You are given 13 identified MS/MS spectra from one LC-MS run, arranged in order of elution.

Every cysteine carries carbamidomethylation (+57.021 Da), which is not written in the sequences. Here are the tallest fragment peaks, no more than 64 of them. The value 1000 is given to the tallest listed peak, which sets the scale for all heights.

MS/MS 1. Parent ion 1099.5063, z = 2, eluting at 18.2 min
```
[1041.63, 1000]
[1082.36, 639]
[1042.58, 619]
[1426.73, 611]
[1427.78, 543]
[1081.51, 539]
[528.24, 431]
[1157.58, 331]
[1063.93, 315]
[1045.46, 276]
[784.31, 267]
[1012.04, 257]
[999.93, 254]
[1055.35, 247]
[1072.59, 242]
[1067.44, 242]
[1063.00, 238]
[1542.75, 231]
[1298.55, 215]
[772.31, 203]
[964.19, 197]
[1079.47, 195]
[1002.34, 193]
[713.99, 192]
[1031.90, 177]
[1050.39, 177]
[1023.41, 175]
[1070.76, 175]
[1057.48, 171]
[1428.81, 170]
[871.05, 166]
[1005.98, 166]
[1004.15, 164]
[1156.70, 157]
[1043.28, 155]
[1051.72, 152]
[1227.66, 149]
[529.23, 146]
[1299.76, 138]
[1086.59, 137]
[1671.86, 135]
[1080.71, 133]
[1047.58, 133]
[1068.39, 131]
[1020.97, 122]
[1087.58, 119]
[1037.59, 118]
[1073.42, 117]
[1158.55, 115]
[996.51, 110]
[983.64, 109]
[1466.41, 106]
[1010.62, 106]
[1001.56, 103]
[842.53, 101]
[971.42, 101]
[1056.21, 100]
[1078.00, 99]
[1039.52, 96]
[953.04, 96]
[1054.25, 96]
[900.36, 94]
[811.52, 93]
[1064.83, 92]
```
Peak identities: 528.24 [y6]; 784.31 [y9 +GAK]; 1041.63 [y12 +GAE]; 1156.70 [y13 +D]; 1227.66 [y14 +A]; 1298.55 [y15 +A]; 1426.73 [y17 +GA]; 713.99 [y17++]; 842.53 [y20++ +AAD]; 871.05 [y21++ +G]; 964.19 [y23++ +GE]; 1063.93 [y25++ +EA]; 772.31 [b9]; 900.36 [b11 +GA]; 971.42 [b12 +A]; 1157.58 [b14 +AD]; 1542.75 [b19]; 529.23 [y6 M+1]; 1042.58 [y12 M+1]; 1158.55 [b14 M+1]; 1427.78 [y17 M+1]
Peptide matches:
* AEAGEGAADGAAADGAEGAKPAAGGR (confidence 0.99)
Modified residues: none; Monoisotopic mass: 2196.9996 Da; Mass error: -0.7 ppm; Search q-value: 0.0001

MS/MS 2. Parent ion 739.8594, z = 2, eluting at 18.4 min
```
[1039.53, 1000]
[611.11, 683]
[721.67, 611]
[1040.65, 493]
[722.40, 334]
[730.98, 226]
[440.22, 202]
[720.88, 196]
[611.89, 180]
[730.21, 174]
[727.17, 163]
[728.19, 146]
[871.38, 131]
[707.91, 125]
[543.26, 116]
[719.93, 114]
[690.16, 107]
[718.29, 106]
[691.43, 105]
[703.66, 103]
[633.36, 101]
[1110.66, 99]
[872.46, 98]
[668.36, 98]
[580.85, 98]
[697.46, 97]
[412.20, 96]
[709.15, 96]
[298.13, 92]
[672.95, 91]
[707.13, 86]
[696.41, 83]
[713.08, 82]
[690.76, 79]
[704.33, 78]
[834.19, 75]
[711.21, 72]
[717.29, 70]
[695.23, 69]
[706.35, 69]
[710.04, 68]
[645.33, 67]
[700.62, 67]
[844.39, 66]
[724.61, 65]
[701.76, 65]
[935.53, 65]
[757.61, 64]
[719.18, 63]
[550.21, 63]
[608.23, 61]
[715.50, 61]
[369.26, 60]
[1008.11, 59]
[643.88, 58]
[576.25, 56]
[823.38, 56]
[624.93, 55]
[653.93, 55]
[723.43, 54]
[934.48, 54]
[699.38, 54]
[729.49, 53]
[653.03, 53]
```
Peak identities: 645.33 [y7]; 871.38 [y9 +PE]; 1039.53 [y11 +PA]; 1110.66 [y12 +A]; 704.33 [y15++ +PEA]; 298.13 [b3 +APE]; 369.26 [b4 +A]; 440.22 [b5 +A]; 608.23 [b7 +PA]; 412.20 [a5]; 730.98 [parent-H2O++]; 1040.65 [y11 M+1]
Peptide matches:
* APEAAPAPEPADAGSK (confidence 0.90)
Modified residues: none; Monoisotopic mass: 1477.7049 Da; Mass error: -0.4 ppm; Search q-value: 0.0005

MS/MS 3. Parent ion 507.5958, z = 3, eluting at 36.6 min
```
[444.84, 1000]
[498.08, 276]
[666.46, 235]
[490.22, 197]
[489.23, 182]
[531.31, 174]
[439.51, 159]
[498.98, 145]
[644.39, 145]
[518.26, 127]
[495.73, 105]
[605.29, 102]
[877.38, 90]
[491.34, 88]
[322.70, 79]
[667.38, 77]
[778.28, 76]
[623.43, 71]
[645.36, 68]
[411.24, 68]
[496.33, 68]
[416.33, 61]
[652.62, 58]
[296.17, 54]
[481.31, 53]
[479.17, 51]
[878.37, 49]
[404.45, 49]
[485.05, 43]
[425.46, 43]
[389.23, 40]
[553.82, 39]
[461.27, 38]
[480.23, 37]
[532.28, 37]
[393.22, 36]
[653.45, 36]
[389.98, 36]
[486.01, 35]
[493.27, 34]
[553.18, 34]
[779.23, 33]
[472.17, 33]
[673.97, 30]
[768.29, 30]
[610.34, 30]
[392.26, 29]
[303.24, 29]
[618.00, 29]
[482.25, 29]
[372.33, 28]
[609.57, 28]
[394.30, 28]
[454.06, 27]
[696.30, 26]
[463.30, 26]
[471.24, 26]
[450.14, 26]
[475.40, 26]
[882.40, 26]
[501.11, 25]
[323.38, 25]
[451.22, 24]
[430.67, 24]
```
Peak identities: 303.24 [y2 +QR]; 416.33 [y3 +I]; 531.31 [y4 +D]; 644.39 [y5 +I]; 518.26 [y8++ +EYV]; 778.28 [b6]; 877.38 [b7 +V]; 439.51 [b7++]; 495.73 [b8++ +I]; 444.84 [y7-H2O++]; 532.28 [y4 M+1]; 645.36 [y5 M+1]; 779.23 [b6 M+1]; 878.37 [b7 M+1]
Peptide matches:
* VRDDEYVIDIQR (confidence 0.99)
Modified residues: none; Monoisotopic mass: 1519.7631 Da; Mass error: +1.6 ppm; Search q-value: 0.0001

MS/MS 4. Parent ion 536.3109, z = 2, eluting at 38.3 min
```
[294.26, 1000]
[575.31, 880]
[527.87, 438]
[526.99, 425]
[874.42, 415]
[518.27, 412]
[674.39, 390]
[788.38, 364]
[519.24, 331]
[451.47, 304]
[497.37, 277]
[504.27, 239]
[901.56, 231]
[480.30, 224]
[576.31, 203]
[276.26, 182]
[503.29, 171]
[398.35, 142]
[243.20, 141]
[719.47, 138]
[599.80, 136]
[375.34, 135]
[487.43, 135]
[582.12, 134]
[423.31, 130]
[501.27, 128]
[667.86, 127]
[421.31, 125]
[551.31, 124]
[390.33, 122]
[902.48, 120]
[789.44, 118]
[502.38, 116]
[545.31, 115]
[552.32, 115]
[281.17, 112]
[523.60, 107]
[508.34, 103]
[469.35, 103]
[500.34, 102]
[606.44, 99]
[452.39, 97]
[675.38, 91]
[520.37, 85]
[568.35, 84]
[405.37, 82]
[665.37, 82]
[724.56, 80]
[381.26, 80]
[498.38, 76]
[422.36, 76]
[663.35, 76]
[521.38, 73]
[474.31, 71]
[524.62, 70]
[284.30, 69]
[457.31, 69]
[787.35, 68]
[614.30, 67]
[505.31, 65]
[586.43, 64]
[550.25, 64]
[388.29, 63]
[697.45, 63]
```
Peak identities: 375.34 [y3 +SLR]; 504.27 [y4 +E]; 575.31 [y5 +A]; 674.39 [y6 +V]; 788.38 [y7 +N]; 901.56 [y8 +L]; 451.47 [y8++]; 284.30 [b3 +VAL]; 398.35 [b4 +N]; 497.37 [b5 +V]; 568.35 [b6 +A]; 697.45 [b7 +E]; 381.26 [b4-NH3]; 480.30 [b5-NH3]; 550.25 [b6-H2O]; 551.31 [b6-NH3]; 469.35 [a5]; 526.99 [parent-H2O++]; 498.38 [b5 M+1]; 505.31 [y4 M+1]; 576.31 [y5 M+1]; 675.38 [y6 M+1]; 789.44 [y7 M+1]; 902.48 [y8 M+1]
Peptide matches:
* VALNVAESLR (confidence 0.99)
Modified residues: none; Monoisotopic mass: 1070.6084 Da; Mass error: -1.1 ppm; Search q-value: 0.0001

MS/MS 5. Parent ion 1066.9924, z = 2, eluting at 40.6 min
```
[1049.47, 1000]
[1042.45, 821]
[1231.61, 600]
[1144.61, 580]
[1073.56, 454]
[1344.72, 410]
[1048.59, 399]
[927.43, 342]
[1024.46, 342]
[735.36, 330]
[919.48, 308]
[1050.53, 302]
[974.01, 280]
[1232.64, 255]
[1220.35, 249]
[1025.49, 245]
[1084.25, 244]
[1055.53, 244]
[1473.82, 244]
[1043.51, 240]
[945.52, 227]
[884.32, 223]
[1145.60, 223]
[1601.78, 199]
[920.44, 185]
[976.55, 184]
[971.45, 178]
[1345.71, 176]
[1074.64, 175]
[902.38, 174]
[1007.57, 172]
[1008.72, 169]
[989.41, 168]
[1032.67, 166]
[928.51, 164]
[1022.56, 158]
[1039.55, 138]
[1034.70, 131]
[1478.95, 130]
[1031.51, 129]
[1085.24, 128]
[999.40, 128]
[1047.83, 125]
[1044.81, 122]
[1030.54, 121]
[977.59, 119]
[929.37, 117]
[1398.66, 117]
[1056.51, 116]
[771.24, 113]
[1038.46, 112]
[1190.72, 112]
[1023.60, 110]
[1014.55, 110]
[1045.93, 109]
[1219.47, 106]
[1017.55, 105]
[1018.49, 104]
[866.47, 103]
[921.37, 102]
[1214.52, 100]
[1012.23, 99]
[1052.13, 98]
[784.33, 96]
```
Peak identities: 735.36 [y7]; 919.48 [y9 +PS]; 976.55 [y10 +G]; 1073.56 [y11 +P]; 1144.61 [y12 +A]; 1231.61 [y13 +S]; 1344.72 [y14 +L]; 1473.82 [y15 +E]; 1601.78 [y17 +GA]; 1038.46 [y23++]; 902.38 [b11]; 989.41 [b12 +S]; 1214.52 [b15 +APG]; 1398.66 [b17 +PS]; 1055.53 [y11-H2O]; 771.24 [b10-H2O]; 884.32 [b11-H2O]; 971.45 [b12-H2O]; 1042.45 [b13-H2O]; 920.44 [y9 M+1]; 977.59 [y10 M+1]; 1043.51 [b13-H2O M+1]; 1074.64 [y11 M+1]; 1145.60 [y12 M+1]; 1232.64 [y13 M+1]; 1345.71 [y14 M+1]
Peptide matches:
* GSDGGSAGAELSAPGPSPSAAFDK (confidence 0.90)
Modified residues: none; Monoisotopic mass: 2131.9658 Da; Mass error: +2.1 ppm; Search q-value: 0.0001

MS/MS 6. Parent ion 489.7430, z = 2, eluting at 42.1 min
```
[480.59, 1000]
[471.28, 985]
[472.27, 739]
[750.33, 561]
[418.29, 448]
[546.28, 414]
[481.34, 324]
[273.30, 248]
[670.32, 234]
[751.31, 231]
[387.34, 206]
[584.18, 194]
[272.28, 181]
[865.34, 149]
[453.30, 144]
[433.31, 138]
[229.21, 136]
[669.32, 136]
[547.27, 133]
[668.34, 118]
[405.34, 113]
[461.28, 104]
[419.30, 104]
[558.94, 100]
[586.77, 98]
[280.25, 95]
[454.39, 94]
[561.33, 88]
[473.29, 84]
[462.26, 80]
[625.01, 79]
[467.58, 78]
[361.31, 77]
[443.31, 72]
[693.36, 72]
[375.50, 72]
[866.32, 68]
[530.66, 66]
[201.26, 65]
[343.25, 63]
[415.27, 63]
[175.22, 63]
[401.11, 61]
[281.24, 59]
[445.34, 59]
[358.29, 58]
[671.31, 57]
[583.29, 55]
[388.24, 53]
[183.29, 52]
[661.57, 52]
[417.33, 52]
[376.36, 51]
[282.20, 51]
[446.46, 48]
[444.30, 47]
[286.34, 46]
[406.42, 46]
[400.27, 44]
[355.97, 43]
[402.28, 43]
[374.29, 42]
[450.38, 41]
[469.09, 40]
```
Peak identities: 175.22 [y1 +R]; 361.31 [y2 +W]; 418.29 [y3 +G]; 546.28 [y4 +Q]; 693.36 [y5 +F]; 750.33 [y6 +G]; 865.34 [y7 +D]; 229.21 [b2 +LD]; 286.34 [b3 +G]; 433.31 [b4 +F]; 561.33 [b5 +Q]; 343.25 [y2-H2O]; 400.27 [y3-H2O]; 415.27 [b4-H2O]; 201.26 [a2]; 480.59 [parent-H2O++]; 419.30 [y3 M+1]; 547.27 [y4 M+1]; 751.31 [y6 M+1]; 866.32 [y7 M+1]
Peptide matches:
* LDGFQGWR (confidence 0.99)
Modified residues: none; Monoisotopic mass: 977.4719 Da; Mass error: -0.5 ppm; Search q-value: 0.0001

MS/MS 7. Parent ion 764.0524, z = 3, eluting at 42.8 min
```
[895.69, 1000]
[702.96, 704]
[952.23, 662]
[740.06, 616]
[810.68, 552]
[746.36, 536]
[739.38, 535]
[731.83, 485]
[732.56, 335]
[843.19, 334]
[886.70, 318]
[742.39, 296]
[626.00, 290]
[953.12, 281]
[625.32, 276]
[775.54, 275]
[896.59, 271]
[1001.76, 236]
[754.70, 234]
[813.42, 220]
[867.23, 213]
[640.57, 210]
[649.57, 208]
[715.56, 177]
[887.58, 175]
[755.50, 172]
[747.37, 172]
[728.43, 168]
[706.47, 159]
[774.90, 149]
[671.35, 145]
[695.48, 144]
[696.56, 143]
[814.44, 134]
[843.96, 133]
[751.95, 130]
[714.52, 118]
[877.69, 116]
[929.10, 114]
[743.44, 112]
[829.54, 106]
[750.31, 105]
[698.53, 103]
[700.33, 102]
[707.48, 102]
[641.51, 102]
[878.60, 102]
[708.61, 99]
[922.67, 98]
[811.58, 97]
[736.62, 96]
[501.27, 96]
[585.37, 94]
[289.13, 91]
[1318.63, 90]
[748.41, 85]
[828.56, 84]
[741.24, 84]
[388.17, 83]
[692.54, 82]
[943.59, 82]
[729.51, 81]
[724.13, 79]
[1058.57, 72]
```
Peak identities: 625.32 [y12++]; 739.38 [y14++ +PM]; 774.90 [y15++ +A]; 810.68 [y16++ +A]; 867.23 [y17++ +L]; 895.69 [y18++ +G]; 952.23 [y19++ +L]; 1001.76 [y20++ +V]; 289.13 [b3 +CGA]; 388.17 [b4 +V]; 501.27 [b5 +L]; 671.35 [b7 +GL]; 742.39 [b8 +A]; 813.42 [b9 +A]; 1058.57 [b22++]; 886.70 [y18-H2O++]; 724.13 [b8-H2O]; 743.44 [b8 M+1]; 814.44 [b9 M+1]
Peptide matches:
* CGAVLGLAAPMPPAHVTNAEASR (confidence 0.90)
Modified residues: only the fixed ones; Monoisotopic mass: 2289.1358 Da; Mass error: -0.2 ppm; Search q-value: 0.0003

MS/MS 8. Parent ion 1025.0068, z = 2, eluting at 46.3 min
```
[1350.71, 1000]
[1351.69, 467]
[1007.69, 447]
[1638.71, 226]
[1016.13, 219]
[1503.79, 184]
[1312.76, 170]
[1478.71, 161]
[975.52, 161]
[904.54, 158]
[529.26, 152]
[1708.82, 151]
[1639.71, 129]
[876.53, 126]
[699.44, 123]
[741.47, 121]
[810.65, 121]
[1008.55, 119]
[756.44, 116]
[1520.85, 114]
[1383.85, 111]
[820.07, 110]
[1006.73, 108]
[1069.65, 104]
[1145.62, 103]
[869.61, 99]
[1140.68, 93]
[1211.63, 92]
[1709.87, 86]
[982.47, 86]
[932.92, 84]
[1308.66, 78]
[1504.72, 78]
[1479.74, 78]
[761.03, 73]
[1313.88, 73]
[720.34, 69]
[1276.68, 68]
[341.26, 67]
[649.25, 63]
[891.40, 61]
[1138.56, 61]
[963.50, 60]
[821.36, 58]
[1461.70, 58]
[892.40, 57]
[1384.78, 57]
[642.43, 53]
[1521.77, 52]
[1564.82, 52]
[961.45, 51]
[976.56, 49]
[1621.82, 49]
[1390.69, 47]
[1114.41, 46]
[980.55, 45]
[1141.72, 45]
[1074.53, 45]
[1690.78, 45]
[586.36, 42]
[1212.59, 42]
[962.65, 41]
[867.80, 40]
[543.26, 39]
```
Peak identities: 341.26 [y3 +PPK]; 741.47 [y8]; 904.54 [y9 +Y]; 975.52 [y10 +A]; 1138.56 [y11 +Y]; 1350.71 [y13 +PD]; 1478.71 [y14 +Q]; 1638.71 [y15 +C]; 820.07 [y15++]; 876.53 [y16++ +I]; 932.92 [y17++ +L]; 699.44 [b6]; 1074.53 [b9 +PDY]; 1145.62 [b10 +A]; 1308.66 [b11 +Y]; 1564.82 [b14 +GAQ]; 1621.82 [b15 +G]; 1708.82 [b16 +S]; 1461.70 [y14-NH3]; 980.55 [y18-H2O++]; 1690.78 [b16-H2O]; 543.26 [a5]; 1016.13 [parent-H2O++]; 976.56 [y10 M+1]; 1351.69 [y13 M+1]; 1479.74 [y14 M+1]; 1639.71 [y15 M+1]; 1709.87 [b16 M+1]
Peptide matches:
* ALLICQPDYAYGAQGSPPK (confidence 0.99)
Modified residues: only the fixed ones; Monoisotopic mass: 2048.0037 Da; Mass error: -2.3 ppm; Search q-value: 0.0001

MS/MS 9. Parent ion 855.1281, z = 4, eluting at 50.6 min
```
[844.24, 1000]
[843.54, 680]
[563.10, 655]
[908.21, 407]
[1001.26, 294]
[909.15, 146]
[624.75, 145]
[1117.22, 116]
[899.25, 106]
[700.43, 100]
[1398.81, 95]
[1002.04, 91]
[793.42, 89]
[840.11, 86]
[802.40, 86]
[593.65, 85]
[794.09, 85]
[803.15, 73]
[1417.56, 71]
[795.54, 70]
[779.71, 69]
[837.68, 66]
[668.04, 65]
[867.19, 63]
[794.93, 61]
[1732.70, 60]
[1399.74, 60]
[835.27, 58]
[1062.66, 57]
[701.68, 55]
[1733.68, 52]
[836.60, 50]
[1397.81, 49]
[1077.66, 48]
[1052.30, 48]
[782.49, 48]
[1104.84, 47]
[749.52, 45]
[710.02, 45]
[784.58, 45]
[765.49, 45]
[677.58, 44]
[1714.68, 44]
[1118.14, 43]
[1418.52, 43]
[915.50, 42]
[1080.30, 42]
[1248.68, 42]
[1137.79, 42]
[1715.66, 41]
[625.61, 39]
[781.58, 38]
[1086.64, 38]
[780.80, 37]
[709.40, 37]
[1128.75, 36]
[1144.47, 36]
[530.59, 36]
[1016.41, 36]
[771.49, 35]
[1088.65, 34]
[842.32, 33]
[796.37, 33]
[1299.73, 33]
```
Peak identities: 624.75 [y10++]; 843.54 [y14++]; 563.10 [y14+++]; 908.21 [y15++ +E]; 1001.26 [y16++ +W]; 1080.30 [y18++ +GT]; 1137.79 [y19++ +D]; 771.49 [b6]; 1144.47 [b9 +DEE]; 1417.56 [b12 +DGT]; 709.40 [b12++]; 802.40 [b13++ +W]; 1732.70 [b14 +E]; 700.43 [b12-H2O++]; 1714.68 [b14-H2O]; 793.42 [y6-NH3 or b13-H2O++]; 899.25 [y15-H2O++ or y15-NH3++]; 1418.52 [b12 M+1]; 1733.68 [b14 M+1]
Peptide matches:
* KPEDWDDEEDGTWEPPMIPNPEYKGEWK (confidence 0.90)
Modified residues: none; Monoisotopic mass: 3416.4820 Da; Mass error: +0.4 ppm; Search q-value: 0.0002

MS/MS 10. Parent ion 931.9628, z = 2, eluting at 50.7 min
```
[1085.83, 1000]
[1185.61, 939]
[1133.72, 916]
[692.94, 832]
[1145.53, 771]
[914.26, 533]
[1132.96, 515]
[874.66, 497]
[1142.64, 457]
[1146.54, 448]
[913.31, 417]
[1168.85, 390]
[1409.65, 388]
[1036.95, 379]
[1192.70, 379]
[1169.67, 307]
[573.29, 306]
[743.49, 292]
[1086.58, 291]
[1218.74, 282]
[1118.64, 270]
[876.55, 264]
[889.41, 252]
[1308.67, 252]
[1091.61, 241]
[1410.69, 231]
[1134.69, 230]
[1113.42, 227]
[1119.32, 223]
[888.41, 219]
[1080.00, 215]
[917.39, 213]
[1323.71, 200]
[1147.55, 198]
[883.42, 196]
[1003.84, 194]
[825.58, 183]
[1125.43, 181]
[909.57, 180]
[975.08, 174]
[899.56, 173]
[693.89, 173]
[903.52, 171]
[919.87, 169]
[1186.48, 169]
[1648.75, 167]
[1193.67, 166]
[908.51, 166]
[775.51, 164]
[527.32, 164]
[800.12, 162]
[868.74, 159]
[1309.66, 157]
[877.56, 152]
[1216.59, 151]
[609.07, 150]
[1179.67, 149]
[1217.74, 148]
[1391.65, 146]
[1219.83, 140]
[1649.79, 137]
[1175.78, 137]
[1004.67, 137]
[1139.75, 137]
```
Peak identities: 775.51 [y7]; 876.55 [y8 +T]; 1091.61 [y10 +SQ]; 1192.70 [y11 +T]; 1323.71 [y12 +M]; 800.12 [y14++ +QF]; 1175.78 [b10 or y11-NH3]; 877.56 [y8 M+1]; 1193.67 [y11 M+1]
Peptide matches:
* YTQFMTSQTSIDLSLK (confidence 0.90)
Modified residues: none; Monoisotopic mass: 1861.9132 Da; Mass error: -1.1 ppm; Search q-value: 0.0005

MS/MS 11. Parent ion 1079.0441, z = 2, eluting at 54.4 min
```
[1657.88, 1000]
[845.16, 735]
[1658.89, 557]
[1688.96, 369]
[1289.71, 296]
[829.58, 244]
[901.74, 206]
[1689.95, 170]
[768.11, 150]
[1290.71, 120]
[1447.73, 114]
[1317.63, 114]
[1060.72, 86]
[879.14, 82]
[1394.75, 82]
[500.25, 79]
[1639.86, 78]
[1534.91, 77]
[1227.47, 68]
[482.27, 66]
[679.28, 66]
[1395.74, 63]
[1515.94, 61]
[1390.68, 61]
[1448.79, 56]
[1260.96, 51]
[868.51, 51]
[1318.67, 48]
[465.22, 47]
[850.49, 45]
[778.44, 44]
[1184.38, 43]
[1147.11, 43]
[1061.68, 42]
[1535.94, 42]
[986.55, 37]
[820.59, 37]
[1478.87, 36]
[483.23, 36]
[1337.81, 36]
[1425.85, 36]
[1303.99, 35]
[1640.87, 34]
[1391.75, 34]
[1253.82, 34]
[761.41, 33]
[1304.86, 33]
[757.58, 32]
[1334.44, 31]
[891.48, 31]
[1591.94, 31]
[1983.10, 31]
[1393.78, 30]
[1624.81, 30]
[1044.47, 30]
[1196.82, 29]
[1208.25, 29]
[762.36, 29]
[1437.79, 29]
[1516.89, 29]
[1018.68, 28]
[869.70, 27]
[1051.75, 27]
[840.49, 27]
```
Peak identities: 679.28 [y6]; 778.44 [y7 +V]; 891.48 [y8 +L]; 1289.71 [y12]; 1390.68 [y13 +T]; 1447.73 [y14 +G]; 1657.88 [y16 +PL]; 829.58 [y16++]; 879.14 [y17++ +V]; 500.25 [b6]; 868.51 [b10]; 1478.87 [b16]; 1983.10 [b21]; 761.41 [y7-NH3]; 1639.86 [y16-H2O]; 482.27 [b6-H2O]; 850.49 [b10-H2O]; 1060.72 [b12-H2O]; 840.49 [a10]; 869.70 [b10 M+1]; 1061.68 [b12-H2O M+1]; 1290.71 [y12 M+1]; 1391.75 [y13 M+1]; 1448.79 [y14 M+1]; 1658.89 [y16 M+1]
Peptide matches:
* GSGQAVPLGTPLGMLVTCDAGR (confidence 0.90)
Modified residues: only the fixed ones; Monoisotopic mass: 2156.0718 Da; Mass error: +0.9 ppm; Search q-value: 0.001

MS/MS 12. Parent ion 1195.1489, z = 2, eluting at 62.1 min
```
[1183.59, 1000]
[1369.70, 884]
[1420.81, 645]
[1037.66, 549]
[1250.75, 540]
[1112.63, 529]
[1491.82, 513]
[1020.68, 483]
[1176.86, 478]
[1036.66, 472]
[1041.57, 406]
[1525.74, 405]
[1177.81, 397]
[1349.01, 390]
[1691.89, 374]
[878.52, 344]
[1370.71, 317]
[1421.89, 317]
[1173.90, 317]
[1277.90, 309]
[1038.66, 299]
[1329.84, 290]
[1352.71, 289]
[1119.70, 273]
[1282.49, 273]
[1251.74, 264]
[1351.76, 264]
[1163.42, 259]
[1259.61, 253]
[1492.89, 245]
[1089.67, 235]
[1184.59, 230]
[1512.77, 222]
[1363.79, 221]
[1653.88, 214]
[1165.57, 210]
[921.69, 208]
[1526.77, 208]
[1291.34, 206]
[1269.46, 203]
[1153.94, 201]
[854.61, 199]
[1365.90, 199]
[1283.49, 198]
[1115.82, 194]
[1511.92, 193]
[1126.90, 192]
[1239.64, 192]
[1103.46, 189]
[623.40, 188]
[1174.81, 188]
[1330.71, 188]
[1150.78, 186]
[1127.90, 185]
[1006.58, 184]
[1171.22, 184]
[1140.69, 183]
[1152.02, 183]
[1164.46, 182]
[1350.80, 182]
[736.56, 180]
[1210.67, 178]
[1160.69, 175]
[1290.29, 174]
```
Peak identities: 1006.58 [y9]; 1119.70 [y10 +L]; 1250.75 [y11 +M]; 1363.79 [y12 +I]; 1420.81 [y13 +G]; 1491.82 [y14 +A]; 1691.89 [y16 +SI]; 1365.90 [b14-H2O]; 1251.74 [y11 M+1]; 1421.89 [y13 M+1]; 1492.89 [y14 M+1]
Peptide matches:
* NGLLNSVSIAGIMLTTQAVMVEK (confidence 0.90)
Modified residues: none; Monoisotopic mass: 2388.2757 Da; Mass error: +3.2 ppm; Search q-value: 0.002

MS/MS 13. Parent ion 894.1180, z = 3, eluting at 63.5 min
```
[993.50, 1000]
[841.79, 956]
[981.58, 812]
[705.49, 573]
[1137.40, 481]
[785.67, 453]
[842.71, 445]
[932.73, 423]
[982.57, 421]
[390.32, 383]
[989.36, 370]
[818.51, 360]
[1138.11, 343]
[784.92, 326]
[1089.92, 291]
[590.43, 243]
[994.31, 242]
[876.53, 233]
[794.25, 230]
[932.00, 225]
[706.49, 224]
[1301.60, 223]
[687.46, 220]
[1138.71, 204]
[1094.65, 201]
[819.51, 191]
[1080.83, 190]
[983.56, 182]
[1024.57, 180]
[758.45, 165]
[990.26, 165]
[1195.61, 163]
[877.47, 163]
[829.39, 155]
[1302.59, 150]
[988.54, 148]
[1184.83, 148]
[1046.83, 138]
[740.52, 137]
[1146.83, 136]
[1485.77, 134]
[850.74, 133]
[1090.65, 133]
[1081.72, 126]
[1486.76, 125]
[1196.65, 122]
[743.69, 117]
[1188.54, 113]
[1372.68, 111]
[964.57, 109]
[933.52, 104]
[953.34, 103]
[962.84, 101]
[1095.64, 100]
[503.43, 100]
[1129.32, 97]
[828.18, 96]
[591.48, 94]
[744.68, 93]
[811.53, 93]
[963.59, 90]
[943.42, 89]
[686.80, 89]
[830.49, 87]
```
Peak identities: 390.32 [y3 +DQK]; 503.43 [y4 +L]; 590.43 [y5 +S]; 705.49 [y6 +D]; 818.51 [y7 +L]; 981.58 [y8 +Y]; 1094.65 [y9 +L]; 1195.61 [y10 +T]; 758.45 [b7]; 829.39 [b8 +A]; 943.42 [b9 +N]; 1188.54 [b11 +NM]; 1301.60 [b12 +I]; 1372.68 [b13 +A]; 686.80 [b13++]; 1485.77 [b14 +L]; 743.69 [b14++]; 794.25 [b15++ +T]; 850.74 [b16++ +L]; 932.00 [b17++ +Y]; 988.54 [b18++ +L]; 1089.92 [b20++ +DS]; 963.59 [y8-H2O]; 964.57 [y8-NH3]; 811.53 [b8-H2O]; 784.92 [b15-H2O++]; 841.79 [b16-H2O++]; 1080.83 [b20-H2O++]; 1137.40 [b21-H2O++]; 591.48 [y5 M+1]; 706.49 [y6 M+1]; 819.51 [y7 M+1]; 830.49 [b8 M+1]; 982.57 [y8 M+1]; 1095.64 [y9 M+1]; 1196.65 [y10 M+1]; 1302.59 [b12 M+1]; 1486.76 [b14 M+1]
Peptide matches:
* EAITEDVANNMIALTLYLDSLDQK (confidence 0.99)
Modified residues: none; Monoisotopic mass: 2679.3313 Da; Mass error: +0.3 ppm; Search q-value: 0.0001

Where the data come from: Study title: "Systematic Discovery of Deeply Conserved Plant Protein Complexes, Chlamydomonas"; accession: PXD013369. In terms of species, the sample is from Chlamydomonas reinhardtii. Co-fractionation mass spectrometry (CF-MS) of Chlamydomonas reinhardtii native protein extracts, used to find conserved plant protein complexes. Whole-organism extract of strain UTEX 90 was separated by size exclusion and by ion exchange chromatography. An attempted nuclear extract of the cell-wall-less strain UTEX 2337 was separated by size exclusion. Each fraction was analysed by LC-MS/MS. Conditions of this sample: run type: fraction series; material: whole cells; fraction: 50. The enzyme used for digestion was trypsin. Tandem mass spectra were obtained by CID. Fragment masses are of low resolution, good to about 0.5 m/z.